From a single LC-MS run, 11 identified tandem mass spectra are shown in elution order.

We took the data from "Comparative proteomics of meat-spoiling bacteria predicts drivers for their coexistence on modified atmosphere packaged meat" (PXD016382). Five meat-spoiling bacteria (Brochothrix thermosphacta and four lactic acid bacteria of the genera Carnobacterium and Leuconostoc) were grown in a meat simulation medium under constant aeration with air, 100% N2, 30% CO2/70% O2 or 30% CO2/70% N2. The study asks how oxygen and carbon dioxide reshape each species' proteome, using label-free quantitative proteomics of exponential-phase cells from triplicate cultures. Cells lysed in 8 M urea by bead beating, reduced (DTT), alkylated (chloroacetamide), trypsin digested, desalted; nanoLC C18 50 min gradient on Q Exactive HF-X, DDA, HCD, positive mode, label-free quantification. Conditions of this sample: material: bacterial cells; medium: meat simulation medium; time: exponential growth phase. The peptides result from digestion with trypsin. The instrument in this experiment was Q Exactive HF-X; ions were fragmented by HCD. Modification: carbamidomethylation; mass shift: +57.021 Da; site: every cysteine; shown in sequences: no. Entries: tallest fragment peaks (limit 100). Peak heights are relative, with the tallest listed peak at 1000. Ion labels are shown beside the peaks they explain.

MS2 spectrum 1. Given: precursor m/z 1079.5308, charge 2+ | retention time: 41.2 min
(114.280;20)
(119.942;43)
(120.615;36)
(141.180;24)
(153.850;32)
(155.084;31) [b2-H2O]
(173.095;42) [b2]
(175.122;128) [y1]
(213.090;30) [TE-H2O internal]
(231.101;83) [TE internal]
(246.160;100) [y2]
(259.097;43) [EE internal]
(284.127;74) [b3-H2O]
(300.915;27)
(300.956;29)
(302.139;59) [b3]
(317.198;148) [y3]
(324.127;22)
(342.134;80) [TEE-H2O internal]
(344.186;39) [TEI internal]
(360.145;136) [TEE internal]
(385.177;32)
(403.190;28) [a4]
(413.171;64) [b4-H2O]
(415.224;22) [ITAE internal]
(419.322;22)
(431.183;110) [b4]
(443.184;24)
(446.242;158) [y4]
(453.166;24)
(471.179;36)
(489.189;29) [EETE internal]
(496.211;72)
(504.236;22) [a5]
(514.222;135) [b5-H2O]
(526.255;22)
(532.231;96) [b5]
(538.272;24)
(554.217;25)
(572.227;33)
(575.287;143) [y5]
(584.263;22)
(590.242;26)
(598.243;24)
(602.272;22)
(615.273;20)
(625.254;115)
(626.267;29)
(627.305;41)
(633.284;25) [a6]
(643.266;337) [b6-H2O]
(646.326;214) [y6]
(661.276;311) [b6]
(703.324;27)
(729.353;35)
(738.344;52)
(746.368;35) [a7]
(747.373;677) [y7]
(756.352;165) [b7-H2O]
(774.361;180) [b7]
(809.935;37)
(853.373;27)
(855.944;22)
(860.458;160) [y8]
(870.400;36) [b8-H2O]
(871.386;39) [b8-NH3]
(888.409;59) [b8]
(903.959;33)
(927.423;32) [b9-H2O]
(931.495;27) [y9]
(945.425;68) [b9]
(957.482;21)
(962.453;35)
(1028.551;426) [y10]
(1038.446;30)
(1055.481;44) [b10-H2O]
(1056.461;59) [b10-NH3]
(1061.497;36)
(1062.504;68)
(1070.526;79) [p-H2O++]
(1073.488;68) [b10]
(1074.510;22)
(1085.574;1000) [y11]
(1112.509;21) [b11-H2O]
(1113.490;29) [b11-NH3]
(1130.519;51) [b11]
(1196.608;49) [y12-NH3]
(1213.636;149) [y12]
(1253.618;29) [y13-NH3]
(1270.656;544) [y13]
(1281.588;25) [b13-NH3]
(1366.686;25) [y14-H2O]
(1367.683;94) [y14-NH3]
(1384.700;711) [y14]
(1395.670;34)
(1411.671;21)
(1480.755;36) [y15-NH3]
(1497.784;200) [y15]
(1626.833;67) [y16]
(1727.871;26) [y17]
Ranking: {"ATEETEINGQGPAITAEEAAR": "very high, 99%"}
Mods: none | Molecular formula: C88H144N26O37 | Monoisotopic mass: 2157.0186 Da | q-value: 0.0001

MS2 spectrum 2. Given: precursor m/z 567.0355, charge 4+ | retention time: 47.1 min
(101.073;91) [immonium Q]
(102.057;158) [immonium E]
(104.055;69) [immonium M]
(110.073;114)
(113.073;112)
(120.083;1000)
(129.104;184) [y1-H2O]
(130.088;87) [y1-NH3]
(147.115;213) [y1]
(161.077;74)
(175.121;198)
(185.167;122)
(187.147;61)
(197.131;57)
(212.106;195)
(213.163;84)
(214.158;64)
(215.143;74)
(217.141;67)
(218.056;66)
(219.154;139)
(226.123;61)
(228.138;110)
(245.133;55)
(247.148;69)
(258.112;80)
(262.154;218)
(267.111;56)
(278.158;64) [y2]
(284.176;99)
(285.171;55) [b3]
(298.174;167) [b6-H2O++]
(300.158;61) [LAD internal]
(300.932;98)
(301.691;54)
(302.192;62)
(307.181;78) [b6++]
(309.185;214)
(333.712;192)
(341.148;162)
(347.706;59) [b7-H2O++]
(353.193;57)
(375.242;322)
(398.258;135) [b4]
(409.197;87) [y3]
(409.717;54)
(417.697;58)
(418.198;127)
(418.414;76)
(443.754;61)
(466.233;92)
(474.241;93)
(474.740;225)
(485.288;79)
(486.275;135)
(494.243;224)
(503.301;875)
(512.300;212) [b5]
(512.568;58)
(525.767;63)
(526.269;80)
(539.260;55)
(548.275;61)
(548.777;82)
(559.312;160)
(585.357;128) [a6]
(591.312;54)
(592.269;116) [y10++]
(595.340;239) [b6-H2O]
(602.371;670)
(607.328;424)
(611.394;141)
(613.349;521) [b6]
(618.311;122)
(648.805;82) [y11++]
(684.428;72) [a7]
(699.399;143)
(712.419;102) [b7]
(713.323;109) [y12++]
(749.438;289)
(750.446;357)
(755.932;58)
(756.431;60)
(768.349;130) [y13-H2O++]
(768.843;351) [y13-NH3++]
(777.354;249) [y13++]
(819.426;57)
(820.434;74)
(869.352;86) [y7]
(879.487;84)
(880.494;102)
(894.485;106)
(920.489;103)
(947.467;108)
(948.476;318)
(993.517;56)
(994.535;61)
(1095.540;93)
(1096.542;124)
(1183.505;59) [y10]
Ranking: {"RAGINTVQELADKSEEDMMK": "very high, 99%"}
Mods: none | Molecular formula: C92H157N27O35S2 | Monoisotopic mass: 2264.0777 Da | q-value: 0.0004
Apparently also in the isolation window: LNHELPNEFVQLSR, charge 3, m/z 565.97; its peaks: 175.121 is y1; 228.138 is b2; 262.154 is y2; 375.242 is y3; 494.243 is b4; 503.301 is y4; 602.371 is y5; 607.328 is b5; 749.438 is y6; 947.467 is b8

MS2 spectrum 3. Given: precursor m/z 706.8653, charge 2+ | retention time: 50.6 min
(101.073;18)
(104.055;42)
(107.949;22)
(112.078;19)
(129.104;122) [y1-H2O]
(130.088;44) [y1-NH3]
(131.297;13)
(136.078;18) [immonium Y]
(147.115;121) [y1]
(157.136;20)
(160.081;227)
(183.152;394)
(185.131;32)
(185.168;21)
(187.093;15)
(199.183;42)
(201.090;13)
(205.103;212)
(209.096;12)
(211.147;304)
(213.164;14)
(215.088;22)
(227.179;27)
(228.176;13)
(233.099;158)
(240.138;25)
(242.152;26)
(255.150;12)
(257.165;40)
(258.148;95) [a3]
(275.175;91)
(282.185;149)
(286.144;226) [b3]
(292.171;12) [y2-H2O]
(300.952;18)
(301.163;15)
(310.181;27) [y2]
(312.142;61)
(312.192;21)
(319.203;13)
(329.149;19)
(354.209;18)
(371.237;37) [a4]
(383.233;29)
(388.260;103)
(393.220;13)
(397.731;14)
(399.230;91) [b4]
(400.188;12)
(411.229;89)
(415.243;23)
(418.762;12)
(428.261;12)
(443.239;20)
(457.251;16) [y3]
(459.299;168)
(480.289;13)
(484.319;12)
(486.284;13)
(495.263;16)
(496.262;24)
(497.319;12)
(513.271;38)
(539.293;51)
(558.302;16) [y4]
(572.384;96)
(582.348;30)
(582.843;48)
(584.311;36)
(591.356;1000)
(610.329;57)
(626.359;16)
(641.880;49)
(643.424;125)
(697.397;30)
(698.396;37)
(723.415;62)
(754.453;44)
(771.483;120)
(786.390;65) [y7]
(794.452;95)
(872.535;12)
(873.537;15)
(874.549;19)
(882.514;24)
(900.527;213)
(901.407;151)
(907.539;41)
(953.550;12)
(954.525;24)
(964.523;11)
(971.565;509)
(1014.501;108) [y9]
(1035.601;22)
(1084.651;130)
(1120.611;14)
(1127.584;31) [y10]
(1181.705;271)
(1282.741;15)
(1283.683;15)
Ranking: {"GDILIDGGNTFYK": "high, 90%"}
Mods: none | Molecular formula: C64H97N15O21 | Monoisotopic mass: 1411.6983 Da | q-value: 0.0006
Apparently also in the isolation window: MTPLAEQALALQK, charge 2, m/z 707.40; its peaks: 233.099 is b2; 275.175 is y2; 388.260 is y3; 443.239 is b4; 459.299 is y4; 572.384 is y5; 643.424 is y6; 771.483 is y7; 900.527 is y8; 971.565 is y9; 1084.651 is y10; 1181.705 is y11

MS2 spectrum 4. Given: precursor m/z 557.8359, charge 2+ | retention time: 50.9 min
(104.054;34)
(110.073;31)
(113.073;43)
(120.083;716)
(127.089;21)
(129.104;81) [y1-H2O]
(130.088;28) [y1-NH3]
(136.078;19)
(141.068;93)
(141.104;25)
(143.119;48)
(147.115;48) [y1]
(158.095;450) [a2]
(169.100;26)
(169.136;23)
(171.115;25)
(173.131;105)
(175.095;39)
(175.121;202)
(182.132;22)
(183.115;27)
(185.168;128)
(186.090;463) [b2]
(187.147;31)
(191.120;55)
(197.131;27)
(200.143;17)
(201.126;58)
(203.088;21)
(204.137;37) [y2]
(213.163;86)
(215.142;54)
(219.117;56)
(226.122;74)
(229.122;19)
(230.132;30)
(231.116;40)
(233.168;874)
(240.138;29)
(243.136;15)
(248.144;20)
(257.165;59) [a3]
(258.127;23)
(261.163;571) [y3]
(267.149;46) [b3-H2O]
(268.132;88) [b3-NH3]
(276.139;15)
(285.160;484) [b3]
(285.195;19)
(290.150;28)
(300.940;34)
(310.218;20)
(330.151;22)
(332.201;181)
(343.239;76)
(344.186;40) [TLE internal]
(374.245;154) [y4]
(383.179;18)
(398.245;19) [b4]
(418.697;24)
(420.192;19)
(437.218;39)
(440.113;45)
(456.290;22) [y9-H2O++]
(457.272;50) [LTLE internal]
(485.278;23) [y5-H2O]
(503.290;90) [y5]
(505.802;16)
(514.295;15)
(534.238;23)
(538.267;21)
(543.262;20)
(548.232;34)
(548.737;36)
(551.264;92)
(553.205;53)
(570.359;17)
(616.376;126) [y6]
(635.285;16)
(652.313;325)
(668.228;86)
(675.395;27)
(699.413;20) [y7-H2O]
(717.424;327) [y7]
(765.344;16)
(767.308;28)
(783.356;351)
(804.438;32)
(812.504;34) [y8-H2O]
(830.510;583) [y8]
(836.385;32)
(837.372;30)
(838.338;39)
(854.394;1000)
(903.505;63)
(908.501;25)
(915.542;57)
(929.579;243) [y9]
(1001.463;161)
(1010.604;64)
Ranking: {"NAVLTLELGGK": "very high, 99%"}
Mods: none | Molecular formula: C49H87N13O16 | Monoisotopic mass: 1113.6394 Da | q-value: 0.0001
Apparently also in the isolation window: LFAMTNFDR, charge 2, m/z 557.78; its peaks: 175.121 is y1; 290.150 is y2; 332.201 is b3; 437.218 is y3; 551.264 is y4; 652.313 is y5; 783.356 is y6; 854.394 is y7; 1001.463 is y8

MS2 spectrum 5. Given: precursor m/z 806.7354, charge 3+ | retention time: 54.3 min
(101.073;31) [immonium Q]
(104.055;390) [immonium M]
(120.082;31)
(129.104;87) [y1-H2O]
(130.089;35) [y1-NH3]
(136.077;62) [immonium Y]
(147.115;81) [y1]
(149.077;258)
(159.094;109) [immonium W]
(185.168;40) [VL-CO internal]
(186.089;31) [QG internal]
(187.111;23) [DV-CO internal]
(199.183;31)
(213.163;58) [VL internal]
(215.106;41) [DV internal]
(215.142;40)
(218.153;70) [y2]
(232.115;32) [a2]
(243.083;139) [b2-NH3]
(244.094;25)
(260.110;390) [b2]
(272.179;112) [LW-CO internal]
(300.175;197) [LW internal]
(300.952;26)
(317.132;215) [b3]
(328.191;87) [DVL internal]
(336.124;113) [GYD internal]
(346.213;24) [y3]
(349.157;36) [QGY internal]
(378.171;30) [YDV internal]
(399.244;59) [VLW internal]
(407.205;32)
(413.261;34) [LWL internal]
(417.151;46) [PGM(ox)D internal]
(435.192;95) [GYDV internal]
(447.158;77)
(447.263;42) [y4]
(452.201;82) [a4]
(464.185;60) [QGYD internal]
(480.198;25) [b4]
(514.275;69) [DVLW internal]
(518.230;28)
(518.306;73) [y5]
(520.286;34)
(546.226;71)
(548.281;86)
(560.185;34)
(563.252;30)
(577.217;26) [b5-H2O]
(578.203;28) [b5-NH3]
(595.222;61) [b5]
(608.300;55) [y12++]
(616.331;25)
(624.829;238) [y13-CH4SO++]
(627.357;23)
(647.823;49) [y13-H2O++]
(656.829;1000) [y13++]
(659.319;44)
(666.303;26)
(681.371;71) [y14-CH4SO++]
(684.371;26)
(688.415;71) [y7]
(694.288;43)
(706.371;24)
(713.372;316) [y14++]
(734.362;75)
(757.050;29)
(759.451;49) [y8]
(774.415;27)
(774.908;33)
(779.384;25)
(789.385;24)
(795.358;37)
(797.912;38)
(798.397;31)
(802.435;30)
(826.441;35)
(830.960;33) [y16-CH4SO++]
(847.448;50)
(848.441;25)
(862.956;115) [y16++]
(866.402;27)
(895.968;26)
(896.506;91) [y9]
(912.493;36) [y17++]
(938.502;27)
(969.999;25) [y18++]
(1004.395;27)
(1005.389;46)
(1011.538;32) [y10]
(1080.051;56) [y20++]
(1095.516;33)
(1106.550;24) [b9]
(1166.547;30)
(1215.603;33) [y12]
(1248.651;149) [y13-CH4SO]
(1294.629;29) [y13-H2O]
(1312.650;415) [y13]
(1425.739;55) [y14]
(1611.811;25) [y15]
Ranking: {"MQGYDVLWLPGM(ox)DHAGIATQAK": "very high, 99%"}
Mods: oxidation on M12 | Molecular formula: C107H164N28O32S2 | Monoisotopic mass: 2417.1508 Da | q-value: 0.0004

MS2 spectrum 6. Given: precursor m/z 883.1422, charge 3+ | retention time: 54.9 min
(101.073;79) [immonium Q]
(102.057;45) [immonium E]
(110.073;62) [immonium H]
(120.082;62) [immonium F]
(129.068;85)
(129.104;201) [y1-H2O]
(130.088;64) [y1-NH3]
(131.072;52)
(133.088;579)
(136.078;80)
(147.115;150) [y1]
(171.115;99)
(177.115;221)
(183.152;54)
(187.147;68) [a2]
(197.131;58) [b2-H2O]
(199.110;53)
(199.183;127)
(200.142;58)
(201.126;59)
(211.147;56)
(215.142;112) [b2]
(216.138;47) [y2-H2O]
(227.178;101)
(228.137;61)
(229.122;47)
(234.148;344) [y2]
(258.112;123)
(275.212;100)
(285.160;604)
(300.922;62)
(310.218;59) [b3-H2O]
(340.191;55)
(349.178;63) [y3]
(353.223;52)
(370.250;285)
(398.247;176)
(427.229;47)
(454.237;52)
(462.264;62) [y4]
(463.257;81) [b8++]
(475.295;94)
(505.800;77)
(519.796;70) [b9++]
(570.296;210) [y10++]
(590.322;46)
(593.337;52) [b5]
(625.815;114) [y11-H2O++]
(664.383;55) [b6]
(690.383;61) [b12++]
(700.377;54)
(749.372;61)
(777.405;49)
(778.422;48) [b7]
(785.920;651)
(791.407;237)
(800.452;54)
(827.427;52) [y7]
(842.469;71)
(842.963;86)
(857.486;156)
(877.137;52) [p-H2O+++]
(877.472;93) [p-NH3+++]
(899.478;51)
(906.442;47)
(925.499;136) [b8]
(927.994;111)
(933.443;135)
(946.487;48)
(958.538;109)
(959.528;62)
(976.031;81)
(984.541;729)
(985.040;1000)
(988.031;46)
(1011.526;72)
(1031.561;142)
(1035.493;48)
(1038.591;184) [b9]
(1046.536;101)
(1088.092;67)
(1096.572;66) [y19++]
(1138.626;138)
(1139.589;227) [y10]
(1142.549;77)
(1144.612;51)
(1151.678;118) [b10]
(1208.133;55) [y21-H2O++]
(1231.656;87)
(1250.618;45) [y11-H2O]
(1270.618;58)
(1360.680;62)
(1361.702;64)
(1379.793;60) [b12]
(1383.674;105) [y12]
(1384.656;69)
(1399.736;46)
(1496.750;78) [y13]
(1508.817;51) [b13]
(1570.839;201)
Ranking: {"LTLQHANFLILDEPTNHLDIDSK": "very high, 99%"}
Mods: none | Molecular formula: C118H187N31O38 | Monoisotopic mass: 2646.3653 Da | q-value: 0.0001

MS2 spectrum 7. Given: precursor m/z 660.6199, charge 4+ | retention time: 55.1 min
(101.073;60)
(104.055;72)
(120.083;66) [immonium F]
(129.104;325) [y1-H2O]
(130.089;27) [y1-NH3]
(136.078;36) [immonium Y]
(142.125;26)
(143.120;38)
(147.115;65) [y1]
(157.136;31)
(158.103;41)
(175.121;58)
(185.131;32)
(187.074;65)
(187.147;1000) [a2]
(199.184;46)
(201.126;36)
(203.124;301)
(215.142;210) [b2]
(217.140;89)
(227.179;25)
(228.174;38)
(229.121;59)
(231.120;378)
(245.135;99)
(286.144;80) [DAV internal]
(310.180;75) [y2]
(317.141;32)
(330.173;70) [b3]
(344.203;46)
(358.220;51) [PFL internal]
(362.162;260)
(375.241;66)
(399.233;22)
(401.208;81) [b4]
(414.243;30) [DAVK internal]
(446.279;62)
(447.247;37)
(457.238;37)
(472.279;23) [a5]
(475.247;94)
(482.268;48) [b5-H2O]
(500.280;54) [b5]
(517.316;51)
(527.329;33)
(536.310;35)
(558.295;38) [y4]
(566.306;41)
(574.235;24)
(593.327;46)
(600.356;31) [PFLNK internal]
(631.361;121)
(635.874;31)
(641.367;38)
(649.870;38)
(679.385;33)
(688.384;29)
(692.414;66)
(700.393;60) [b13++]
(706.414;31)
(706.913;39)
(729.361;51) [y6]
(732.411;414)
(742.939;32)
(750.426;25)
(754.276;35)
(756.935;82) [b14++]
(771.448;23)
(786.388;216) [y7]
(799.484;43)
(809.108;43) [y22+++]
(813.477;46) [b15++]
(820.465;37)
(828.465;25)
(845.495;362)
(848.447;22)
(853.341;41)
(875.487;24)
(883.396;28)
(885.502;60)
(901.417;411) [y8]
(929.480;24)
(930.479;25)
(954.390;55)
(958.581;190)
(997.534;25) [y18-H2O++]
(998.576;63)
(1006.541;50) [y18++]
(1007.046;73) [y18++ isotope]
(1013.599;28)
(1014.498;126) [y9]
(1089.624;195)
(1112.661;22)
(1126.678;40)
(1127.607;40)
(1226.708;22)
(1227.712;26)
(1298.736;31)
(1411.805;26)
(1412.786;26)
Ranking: {"TIDAVKPFLNKGDILIDGGNTFYK": "very high, 99%"}
Mods: none | Molecular formula: C122H191N29O36 | Monoisotopic mass: 2638.4007 Da | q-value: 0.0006
Apparently also in the isolation window: MVMLLTNAASIR, charge 2, m/z 660.37; its peaks: 175.121 is y1; 231.120 is b2; 362.162 is b3; 375.241 is y3; 446.279 is y4; 475.247 is b4; 517.316 is y5; 631.361 is y6; 732.411 is y7; 845.495 is y8; 958.581 is y9; 1089.624 is y10

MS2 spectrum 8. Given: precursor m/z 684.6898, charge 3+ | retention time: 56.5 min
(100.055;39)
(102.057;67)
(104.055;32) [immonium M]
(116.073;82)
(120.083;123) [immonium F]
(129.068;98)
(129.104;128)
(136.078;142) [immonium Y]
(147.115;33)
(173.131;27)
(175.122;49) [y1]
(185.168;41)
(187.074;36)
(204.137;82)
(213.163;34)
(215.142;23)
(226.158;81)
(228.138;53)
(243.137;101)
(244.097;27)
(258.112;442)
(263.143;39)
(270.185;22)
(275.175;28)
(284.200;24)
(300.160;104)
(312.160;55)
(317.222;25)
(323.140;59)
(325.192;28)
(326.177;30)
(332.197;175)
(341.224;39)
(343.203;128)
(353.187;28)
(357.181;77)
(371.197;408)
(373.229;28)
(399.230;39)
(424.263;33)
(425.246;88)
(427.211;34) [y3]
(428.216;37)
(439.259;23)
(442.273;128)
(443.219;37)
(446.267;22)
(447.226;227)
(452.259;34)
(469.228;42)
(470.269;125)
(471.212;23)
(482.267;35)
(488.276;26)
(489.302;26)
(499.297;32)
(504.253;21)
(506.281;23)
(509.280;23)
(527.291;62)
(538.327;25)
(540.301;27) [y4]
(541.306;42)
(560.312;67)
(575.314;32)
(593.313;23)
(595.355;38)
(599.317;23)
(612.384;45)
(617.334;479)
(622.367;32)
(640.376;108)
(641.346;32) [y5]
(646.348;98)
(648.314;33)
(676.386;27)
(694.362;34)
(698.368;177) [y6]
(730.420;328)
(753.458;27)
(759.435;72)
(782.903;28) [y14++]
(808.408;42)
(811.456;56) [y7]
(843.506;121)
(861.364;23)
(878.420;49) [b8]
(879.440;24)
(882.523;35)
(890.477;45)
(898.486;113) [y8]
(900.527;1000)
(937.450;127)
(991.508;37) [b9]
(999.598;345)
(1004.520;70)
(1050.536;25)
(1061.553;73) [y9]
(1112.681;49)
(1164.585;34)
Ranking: {"MDKIGADFLYSLGTLHDR": "high, 90%"}
Mods: none | Molecular formula: C91H142N24O28S | Monoisotopic mass: 2051.0146 Da | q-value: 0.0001

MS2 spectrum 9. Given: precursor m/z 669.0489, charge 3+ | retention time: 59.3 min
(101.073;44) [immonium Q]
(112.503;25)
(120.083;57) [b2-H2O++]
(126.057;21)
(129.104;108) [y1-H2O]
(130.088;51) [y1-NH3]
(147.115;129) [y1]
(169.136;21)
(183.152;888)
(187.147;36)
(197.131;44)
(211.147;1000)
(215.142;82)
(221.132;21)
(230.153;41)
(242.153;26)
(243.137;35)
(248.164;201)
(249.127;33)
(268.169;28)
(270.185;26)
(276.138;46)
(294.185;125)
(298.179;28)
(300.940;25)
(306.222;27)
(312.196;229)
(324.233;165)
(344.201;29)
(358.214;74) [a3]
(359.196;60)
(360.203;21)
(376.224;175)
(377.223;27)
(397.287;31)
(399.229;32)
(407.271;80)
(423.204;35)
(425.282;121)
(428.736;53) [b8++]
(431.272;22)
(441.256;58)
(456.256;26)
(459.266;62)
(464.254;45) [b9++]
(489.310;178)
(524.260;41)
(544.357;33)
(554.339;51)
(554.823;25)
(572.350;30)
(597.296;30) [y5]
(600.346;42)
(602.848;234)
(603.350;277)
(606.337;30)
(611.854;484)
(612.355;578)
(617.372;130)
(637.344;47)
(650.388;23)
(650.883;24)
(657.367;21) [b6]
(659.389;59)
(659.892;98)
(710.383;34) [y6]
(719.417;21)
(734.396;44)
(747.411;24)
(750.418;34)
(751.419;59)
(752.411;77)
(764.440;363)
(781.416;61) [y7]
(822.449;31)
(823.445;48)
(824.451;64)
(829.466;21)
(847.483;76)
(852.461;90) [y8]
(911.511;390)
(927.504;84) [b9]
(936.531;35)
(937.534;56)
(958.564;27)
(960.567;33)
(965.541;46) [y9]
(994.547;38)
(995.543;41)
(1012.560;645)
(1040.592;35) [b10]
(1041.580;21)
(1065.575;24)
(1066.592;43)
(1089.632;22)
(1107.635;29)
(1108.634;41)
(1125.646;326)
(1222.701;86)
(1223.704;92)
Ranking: {"KQETVAQAAIIAAITDAYK": "high, 90%"}
Mods: none | Molecular formula: C89H149N23O29 | Monoisotopic mass: 2004.0892 Da | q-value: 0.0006
Apparently also in the isolation window: LPLTFFQIQTK, charge 2, m/z 668.40; its peaks: 211.147 is b2; 248.164 is y2; 324.233 is b3; 376.224 is y3; 425.282 is b4; 489.310 is y4; 572.350 is b5; 617.372 is y5; 764.440 is y6; 847.483 is b7; 911.511 is y7; 960.567 is b8; 1012.560 is y8; 1125.646 is y9; 1222.701 is y10

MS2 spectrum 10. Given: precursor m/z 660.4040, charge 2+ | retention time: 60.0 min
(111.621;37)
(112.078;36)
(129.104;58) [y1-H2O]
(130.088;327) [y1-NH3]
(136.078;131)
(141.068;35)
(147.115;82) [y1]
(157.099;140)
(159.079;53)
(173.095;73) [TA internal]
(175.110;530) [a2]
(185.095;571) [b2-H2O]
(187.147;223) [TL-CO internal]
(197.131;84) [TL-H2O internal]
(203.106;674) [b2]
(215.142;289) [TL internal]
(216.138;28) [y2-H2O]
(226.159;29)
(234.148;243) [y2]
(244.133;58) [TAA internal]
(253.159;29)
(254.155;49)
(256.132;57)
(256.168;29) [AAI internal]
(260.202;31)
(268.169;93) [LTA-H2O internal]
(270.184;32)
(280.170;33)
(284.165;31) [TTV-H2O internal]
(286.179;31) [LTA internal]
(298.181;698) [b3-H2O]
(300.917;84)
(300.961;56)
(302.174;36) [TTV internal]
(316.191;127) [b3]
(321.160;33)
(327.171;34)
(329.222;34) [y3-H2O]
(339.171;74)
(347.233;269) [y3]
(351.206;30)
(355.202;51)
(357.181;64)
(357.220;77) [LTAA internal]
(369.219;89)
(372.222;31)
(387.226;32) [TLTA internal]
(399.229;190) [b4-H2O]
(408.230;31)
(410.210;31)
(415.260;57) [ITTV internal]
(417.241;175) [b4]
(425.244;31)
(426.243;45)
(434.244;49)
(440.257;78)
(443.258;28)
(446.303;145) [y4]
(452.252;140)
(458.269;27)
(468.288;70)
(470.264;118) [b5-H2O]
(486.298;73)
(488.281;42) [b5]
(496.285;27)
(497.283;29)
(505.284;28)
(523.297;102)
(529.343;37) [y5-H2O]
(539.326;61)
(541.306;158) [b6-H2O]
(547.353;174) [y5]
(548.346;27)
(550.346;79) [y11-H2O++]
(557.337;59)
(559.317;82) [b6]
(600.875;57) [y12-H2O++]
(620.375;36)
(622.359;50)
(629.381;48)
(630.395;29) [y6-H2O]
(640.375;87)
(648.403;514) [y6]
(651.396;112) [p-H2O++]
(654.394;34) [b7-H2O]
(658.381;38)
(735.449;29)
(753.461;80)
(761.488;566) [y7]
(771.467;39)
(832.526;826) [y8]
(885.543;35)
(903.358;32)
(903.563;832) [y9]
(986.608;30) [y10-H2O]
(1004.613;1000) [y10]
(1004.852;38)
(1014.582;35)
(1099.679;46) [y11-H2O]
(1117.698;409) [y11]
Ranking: {"TTLTAAITTVLSK": "very high, 99%"}
Mods: none | Molecular formula: C58H106N14O20 | Monoisotopic mass: 1318.7708 Da | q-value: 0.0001

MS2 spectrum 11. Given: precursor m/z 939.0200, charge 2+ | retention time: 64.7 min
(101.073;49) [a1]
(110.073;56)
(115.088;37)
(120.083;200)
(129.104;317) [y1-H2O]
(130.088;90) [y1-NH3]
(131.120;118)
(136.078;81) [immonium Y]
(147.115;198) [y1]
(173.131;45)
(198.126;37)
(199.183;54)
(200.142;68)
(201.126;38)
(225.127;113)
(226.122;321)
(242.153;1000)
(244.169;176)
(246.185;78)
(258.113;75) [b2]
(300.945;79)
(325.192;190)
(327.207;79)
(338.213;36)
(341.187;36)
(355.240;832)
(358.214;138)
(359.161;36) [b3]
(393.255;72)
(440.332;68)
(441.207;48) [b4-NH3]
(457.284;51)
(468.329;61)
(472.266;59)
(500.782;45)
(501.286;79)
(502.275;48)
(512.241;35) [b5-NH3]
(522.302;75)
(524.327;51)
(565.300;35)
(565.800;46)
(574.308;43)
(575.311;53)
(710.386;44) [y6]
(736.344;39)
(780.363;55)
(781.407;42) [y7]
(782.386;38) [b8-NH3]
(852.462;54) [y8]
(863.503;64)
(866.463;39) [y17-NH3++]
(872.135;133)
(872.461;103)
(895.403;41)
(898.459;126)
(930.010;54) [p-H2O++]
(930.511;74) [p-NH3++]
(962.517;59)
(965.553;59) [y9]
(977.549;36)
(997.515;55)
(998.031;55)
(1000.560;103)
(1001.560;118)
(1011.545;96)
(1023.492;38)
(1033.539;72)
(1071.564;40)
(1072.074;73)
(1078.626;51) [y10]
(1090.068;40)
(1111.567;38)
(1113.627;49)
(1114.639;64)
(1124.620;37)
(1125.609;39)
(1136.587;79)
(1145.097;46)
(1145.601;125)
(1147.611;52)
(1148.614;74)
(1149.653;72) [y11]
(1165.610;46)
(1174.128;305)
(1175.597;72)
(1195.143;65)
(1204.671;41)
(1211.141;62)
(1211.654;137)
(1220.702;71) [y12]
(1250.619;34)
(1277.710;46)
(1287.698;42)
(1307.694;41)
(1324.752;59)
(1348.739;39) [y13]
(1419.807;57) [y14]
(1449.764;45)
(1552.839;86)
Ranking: {"QETVAQAAIIAAITDAYK": "high, 90%"}
Mods: none | Molecular formula: C83H137N21O28 | Monoisotopic mass: 1875.9942 Da | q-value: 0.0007
Apparently also in the isolation window: KAPQVFFAGNSISSTYLHDLIEFVK, charge 3, m/z 937.85; its peaks: 200.142 is b2; 246.185 is y2; 393.255 is y3; 522.302 is y4; 524.327 is b5; 863.503 is y7; 1000.560 is y8; 1147.611 is b11